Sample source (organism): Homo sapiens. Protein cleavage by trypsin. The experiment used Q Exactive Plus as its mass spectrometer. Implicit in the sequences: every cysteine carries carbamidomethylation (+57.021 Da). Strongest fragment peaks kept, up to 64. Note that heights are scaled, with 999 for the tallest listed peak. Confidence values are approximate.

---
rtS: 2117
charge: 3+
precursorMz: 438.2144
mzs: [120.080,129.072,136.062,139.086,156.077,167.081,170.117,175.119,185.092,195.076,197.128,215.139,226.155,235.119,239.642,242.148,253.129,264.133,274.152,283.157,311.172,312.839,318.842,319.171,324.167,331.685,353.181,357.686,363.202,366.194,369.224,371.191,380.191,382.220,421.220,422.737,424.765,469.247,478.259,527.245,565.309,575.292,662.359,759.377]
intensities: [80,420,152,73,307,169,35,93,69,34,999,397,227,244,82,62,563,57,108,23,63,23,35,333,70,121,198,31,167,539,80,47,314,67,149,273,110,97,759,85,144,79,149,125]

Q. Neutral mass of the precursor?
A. 1311.621 Da, the result of (m/z minus 1.00728) times 3.

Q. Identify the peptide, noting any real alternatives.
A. EIQIS[+79.9663]PSPKPH, firm, 99%

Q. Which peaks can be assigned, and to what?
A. 156.077: y1 +H, 253.129: y2 +P, 239.642: y4++ +PK, 565.309: y5 +S, 283.157: y5++, 662.359: y6 +P, 331.685: y6++, 371.191: b3 +EIQ, 235.119: y2-H2O, 274.152: y5-H2O++, 366.194: y7-H3PO4++, 422.737: y8-H3PO4++, 527.245: y9-NH3++, 353.181: b3-H2O, 215.139: a2